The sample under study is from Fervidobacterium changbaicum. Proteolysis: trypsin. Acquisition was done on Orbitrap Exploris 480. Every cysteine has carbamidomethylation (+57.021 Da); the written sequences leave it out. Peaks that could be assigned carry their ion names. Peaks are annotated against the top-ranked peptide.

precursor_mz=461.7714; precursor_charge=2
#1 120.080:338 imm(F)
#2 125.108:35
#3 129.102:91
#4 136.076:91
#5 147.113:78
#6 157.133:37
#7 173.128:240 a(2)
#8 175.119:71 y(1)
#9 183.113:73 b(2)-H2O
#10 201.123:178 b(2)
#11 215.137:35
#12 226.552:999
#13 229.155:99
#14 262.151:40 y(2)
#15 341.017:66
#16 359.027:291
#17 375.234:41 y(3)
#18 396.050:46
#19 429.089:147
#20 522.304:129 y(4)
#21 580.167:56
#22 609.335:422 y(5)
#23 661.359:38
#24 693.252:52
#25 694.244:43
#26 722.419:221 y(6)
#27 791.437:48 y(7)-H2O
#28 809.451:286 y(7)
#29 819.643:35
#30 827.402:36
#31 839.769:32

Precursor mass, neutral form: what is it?
The expression (m/z − 1.00728) × 2 evaluates to 921.528 Da.

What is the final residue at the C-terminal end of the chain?
Arginine, i.e. R.

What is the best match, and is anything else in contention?
LSLSFISR
Match confidence: 0.99
Not ruled out: none close